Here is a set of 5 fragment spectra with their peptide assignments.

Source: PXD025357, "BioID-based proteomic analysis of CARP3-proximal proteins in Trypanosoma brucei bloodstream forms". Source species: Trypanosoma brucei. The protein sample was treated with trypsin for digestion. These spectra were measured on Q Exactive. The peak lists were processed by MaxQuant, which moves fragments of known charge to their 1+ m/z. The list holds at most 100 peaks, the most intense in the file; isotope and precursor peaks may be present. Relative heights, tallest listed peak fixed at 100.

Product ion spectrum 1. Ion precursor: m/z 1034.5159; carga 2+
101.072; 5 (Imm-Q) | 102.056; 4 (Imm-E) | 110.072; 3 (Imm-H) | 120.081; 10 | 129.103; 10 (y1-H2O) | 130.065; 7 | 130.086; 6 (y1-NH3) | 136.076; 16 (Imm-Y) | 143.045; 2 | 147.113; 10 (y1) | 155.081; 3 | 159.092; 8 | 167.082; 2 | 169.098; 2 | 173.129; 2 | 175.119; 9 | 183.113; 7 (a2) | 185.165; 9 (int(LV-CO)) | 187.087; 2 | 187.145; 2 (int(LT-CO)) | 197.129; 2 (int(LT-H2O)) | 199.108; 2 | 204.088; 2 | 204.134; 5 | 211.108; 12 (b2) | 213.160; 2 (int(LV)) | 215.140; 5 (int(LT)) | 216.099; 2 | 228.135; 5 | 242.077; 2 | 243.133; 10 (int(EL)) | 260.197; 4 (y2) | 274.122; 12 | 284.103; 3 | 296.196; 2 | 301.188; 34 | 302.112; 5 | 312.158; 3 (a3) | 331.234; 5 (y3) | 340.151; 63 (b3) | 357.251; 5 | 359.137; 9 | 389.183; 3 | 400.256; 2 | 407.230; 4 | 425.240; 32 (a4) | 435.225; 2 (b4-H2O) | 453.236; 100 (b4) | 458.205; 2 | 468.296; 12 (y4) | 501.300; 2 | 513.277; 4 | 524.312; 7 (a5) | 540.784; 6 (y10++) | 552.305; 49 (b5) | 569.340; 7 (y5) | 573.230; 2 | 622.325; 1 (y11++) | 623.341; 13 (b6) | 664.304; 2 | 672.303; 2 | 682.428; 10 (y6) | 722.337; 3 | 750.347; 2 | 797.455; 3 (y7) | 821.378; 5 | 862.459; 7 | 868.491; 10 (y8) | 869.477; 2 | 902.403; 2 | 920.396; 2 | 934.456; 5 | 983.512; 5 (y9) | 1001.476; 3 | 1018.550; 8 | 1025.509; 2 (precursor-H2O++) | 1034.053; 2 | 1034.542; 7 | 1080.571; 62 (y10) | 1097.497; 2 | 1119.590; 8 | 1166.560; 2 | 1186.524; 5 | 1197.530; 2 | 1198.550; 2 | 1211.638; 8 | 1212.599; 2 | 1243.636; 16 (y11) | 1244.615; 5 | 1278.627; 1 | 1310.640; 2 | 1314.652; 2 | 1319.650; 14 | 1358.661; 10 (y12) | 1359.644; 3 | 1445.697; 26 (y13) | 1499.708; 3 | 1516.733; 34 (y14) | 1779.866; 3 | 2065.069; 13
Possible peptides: {"(pyro)-QVELVASDYPDADLTHALK": "99%"}
Modified residues: cyclisation to pyroglutamate on the N-terminus
Neutral mass: 2067.017 Da

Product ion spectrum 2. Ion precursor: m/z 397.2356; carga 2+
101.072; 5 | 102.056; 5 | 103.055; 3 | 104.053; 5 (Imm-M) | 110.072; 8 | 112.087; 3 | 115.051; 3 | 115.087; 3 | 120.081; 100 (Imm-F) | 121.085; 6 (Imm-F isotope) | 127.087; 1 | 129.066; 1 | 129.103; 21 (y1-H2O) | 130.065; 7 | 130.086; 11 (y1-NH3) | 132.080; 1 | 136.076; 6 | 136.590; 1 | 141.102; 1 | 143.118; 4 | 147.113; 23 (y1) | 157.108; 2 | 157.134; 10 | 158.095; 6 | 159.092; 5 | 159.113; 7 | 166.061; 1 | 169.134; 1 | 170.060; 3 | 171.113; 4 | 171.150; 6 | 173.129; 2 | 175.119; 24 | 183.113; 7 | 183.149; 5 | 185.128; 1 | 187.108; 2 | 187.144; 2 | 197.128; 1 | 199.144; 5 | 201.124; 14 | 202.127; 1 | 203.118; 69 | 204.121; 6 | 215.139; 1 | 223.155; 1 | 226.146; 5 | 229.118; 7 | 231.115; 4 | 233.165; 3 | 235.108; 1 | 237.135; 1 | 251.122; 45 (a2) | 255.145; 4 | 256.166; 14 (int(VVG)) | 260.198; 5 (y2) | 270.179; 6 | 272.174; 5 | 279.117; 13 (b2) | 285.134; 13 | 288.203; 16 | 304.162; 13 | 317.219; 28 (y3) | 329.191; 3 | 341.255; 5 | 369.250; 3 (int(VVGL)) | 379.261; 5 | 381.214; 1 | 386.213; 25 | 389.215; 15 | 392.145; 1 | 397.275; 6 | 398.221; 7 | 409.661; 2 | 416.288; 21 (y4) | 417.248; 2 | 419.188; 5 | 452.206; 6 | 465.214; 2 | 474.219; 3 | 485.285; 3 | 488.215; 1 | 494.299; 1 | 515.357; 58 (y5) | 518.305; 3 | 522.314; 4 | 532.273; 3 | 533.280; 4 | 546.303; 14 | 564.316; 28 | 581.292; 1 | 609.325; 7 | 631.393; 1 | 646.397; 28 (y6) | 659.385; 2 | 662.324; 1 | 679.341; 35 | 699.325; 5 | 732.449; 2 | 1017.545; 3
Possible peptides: {"FMVVGLK": "99%"}
Modified residues: none
Neutral mass: 792.457 Da

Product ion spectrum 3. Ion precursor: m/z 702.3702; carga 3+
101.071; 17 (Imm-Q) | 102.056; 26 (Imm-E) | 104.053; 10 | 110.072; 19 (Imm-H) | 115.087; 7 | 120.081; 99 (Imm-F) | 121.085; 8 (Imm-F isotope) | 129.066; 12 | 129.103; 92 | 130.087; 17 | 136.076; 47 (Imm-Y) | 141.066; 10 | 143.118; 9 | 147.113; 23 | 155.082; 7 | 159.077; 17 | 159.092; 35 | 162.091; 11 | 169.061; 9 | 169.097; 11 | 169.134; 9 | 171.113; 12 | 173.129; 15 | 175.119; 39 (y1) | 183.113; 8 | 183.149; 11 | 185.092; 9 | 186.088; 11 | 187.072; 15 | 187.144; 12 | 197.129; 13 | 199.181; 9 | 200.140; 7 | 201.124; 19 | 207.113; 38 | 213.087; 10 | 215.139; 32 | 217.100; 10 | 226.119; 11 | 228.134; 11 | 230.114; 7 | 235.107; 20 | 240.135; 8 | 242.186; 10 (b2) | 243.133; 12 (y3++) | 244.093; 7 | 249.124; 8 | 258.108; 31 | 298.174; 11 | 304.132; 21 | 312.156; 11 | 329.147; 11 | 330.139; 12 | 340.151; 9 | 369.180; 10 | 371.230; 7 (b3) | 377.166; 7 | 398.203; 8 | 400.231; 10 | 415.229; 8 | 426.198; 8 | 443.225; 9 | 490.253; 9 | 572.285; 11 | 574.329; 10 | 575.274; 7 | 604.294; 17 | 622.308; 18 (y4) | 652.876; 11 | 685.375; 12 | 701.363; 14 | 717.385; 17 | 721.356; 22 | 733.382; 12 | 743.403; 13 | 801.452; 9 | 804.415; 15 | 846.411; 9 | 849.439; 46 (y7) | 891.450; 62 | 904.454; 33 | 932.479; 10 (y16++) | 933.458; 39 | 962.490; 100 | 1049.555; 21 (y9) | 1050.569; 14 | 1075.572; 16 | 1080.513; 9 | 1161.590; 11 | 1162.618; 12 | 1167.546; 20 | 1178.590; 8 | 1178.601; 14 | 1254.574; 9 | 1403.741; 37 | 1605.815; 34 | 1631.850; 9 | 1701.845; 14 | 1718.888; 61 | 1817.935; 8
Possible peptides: {"LKETVEDQLSLGAVHFYR": "90%"}
Modified residues: none
Neutral mass: 2104.089 Da

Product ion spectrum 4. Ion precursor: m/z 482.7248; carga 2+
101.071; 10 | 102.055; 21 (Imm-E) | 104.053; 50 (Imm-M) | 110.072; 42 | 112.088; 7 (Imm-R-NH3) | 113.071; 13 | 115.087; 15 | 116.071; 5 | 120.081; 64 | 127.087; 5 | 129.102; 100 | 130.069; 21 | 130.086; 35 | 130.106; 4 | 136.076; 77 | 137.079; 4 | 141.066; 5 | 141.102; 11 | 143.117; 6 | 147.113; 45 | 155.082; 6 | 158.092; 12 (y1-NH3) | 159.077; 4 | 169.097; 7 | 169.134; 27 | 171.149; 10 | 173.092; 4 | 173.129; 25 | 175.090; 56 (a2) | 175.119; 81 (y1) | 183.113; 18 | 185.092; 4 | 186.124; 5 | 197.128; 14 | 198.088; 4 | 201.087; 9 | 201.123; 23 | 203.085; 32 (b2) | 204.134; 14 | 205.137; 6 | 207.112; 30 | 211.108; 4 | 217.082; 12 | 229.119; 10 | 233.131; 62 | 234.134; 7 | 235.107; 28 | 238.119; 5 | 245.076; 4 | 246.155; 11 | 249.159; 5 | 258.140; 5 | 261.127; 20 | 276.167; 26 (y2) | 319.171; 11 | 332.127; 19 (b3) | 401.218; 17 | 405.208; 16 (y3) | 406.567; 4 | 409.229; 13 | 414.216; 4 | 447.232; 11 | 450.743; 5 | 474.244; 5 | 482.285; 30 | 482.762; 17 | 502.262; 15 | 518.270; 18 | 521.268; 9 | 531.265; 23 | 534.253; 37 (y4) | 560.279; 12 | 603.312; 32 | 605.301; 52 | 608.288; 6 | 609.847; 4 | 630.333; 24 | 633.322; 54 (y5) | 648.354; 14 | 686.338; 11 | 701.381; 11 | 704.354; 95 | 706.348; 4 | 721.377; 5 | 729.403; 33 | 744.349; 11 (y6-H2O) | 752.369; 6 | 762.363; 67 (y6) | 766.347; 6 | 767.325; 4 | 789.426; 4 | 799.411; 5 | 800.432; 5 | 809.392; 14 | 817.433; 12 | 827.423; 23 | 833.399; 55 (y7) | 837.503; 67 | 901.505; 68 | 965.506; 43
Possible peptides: {"MAEVEETR": "99%"}
Modified residues: none
Neutral mass: 963.435 Da

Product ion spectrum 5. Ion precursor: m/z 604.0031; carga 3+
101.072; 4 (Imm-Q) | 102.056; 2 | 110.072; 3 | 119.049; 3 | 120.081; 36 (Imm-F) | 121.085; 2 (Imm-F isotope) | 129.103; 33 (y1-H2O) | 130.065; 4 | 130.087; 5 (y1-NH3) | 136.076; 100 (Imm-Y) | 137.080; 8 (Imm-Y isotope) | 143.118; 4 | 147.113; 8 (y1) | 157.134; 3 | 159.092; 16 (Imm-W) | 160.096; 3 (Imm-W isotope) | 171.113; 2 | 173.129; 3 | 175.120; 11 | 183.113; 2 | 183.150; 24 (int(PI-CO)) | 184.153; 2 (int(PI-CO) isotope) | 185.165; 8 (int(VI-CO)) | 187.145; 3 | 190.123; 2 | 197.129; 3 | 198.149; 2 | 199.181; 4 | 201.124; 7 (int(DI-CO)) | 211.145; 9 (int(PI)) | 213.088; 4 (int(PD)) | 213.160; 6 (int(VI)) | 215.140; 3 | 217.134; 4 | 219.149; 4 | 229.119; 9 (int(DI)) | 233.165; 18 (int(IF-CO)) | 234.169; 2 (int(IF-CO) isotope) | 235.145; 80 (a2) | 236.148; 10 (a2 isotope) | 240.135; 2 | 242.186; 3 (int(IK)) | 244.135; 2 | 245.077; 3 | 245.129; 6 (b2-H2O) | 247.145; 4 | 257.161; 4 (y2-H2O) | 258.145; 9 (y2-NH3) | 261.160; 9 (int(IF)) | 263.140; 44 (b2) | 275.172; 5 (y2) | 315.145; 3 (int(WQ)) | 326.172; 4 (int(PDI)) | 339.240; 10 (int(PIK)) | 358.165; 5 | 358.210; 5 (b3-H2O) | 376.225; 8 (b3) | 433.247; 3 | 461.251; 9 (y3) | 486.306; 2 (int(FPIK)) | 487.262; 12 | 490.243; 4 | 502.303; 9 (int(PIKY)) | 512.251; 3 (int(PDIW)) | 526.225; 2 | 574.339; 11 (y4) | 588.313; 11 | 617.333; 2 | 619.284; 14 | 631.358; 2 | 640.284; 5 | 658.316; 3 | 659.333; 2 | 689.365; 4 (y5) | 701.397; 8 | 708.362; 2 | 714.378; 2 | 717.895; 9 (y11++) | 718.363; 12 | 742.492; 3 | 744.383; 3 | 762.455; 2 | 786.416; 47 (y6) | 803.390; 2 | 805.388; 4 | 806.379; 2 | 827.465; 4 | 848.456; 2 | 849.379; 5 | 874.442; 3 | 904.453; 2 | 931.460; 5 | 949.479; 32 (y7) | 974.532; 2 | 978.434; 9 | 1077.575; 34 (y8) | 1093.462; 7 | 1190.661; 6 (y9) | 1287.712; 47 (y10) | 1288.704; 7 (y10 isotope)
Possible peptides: {"YVIFPIKYPDIWQK": "99%"}
Modified residues: none
Neutral mass: 1808.987 Da